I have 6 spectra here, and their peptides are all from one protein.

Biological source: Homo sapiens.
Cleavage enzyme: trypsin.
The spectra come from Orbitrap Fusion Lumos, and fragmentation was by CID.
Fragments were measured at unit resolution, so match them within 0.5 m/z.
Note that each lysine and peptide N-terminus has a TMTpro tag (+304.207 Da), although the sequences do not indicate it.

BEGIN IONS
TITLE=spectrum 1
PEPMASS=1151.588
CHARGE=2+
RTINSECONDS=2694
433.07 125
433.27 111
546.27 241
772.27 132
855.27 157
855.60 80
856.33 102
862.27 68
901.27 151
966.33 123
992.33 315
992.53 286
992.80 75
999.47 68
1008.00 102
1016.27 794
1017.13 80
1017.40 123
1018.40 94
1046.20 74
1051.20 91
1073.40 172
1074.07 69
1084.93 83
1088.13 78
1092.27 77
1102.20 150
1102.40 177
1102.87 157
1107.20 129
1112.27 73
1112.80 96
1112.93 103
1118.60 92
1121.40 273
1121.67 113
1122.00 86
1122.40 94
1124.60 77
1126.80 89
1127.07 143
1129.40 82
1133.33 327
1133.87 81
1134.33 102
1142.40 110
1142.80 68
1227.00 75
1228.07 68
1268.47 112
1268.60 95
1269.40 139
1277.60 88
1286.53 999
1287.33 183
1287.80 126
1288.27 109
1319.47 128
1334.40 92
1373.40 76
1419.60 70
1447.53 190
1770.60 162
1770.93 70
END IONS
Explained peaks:
  433.07 b1
  546.27 b2
  772.27 b4
  855.27 y7
  901.27 b5
  966.33 y8-17
  1008.00 b14^2
  1016.27 b6
  1017.13 b6 isotope
  1121.40 y9-18
  1142.40 precursor-18^2
  1268.47 y10-18
  1269.40 y10-17
  1286.53 y10
  1319.47 b8
  1419.60 a9
  1447.53 b9
  1770.60 b12
Rank 1: QLPEEDFRQPPEEDLR
Conf.: confident
Other contenders: -

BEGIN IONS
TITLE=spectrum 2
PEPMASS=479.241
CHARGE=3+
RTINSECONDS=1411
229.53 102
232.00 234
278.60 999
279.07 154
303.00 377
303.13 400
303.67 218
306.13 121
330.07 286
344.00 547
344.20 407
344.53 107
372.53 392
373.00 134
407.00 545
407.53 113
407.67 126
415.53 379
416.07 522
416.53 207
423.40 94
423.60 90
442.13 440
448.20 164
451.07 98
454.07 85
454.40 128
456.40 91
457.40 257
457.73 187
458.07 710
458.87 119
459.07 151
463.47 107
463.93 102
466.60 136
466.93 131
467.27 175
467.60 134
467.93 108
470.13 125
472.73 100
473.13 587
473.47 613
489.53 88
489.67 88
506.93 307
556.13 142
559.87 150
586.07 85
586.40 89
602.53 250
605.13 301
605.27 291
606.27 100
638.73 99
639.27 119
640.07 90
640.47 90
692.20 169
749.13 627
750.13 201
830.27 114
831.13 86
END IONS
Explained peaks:
  232.00 y2
  278.60 b2^2
  303.13 y5^2
  344.20 b3^2
  372.53 b4^2
  416.07 b5^2
  442.13 b1
  458.07 y4
  473.47 precursor-18^3
  489.67 b6^2
  556.13 b2
  605.13 y5
  692.20 y6
  749.13 y7
  750.13 y7 isotope
Rank 1: HNMGSFPEGR
Conf.: confident
Other contenders: -

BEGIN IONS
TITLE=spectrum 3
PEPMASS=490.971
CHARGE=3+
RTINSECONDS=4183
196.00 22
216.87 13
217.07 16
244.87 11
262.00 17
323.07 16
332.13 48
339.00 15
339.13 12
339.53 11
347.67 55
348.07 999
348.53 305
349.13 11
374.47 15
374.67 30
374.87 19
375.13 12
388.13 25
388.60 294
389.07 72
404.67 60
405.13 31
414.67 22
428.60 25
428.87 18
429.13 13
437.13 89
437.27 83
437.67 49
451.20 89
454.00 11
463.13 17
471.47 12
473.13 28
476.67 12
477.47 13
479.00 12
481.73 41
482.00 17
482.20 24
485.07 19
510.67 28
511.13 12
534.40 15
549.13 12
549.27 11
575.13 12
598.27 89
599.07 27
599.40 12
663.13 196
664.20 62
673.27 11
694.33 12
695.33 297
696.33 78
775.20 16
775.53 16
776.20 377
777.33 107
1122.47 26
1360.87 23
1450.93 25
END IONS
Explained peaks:
  332.13 b3^2
  348.07 y3^2
  388.60 b4^2
  404.67 y4^2
  437.13 b5^2
  451.20 y1
  510.67 b6^2
  598.27 y2
  599.07 y2 isotope
  663.13 b3
  664.20 b3 isotope
  695.33 y3
  696.33 y3 isotope
  776.20 b4
  777.33 b4 isotope
Rank 1: IMNLPFK
Conf.: probable
Other contenders: -

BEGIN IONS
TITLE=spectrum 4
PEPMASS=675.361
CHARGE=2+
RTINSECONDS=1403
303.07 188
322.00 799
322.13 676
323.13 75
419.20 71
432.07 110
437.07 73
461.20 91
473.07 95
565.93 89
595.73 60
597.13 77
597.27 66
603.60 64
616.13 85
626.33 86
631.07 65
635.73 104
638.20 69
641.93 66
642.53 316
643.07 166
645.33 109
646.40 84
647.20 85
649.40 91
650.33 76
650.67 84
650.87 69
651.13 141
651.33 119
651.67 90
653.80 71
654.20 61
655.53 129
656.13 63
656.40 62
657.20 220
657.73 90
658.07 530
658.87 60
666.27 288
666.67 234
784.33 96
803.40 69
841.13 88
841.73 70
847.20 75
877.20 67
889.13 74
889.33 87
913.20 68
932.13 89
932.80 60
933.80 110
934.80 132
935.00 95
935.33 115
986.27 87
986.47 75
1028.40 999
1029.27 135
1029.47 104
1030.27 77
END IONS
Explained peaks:
  322.00 y2
  419.20 y3-18
  437.07 y3
  461.20 b1
  565.93 y4
  638.20 b3-17
  655.53 b3
  666.27 precursor-18^2
  784.33 b4
  889.33 y7
  913.20 b5
  1028.40 b6
  1029.27 b6 isotope
Rank 1: RPPEEDFR
Conf.: probable
Other contenders: -

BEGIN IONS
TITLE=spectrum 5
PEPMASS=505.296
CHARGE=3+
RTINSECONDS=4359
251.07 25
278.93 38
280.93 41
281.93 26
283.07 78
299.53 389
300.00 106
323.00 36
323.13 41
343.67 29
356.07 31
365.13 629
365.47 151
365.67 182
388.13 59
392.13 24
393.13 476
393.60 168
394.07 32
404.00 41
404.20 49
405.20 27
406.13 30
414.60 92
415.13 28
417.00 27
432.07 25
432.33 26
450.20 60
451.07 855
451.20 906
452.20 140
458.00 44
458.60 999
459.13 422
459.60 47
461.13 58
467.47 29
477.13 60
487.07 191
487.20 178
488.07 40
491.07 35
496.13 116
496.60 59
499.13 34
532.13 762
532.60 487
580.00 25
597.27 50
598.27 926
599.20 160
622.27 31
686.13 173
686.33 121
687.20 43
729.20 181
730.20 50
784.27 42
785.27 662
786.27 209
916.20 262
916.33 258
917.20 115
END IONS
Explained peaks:
  299.53 y2^2
  365.13 y3^2
  393.13 b4^2
  414.60 y4^2
  451.20 y1
  452.20 y1 isotope
  458.60 b5^2
  532.13 b6^2
  598.27 y2
  599.20 y2 isotope
  686.13 b3
  729.20 y3
  730.20 y3 isotope
  785.27 b4
  786.27 b4 isotope
  916.20 b5
Rank 1: YAFVMFK
Conf.: confident
Other contenders: -

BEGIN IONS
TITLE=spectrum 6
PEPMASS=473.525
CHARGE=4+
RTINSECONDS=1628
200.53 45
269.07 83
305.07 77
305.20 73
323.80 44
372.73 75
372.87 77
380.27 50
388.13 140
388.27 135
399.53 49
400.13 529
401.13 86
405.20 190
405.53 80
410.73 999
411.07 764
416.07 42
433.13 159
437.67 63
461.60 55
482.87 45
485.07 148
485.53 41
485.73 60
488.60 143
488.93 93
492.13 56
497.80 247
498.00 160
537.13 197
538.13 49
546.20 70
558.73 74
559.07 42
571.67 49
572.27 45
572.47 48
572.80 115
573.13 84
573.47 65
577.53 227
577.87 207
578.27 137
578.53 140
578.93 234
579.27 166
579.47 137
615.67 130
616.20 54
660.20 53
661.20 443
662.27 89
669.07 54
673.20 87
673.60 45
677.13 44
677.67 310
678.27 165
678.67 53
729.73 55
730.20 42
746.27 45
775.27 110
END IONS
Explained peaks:
  200.53 y3^2
  269.07 y4^2
  400.13 y3
  401.13 y3 isotope
  410.73 y7^3
  433.13 b1
  461.60 b5^2
  485.07 y5^2
  537.13 y4
  538.13 y4 isotope
  546.20 b2
  558.73 y6^2
  573.13 b9^3
  615.67 y7^2
  661.20 b3
  662.27 b3 isotope
  673.20 y8^2
  677.67 b6^2
  729.73 y9^2
  746.27 b7^2
  775.27 b4
Rank 1: QLDNFKHPQR
Conf.: confident
Other contenders: -

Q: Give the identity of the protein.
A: RNA-binding protein 12B (RBM12B, Q8IXT5).

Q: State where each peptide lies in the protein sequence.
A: YAFVMFK (326-332), QLDNFKHPQR (536-545), QLPEEDFRQPPEEDLR (645-660), RPPEEDFR (677-684), HNMGSFPEGR (901-910), IMNLPFK (929-935).

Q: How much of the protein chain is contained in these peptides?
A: 58 out of 1001 residues (6%).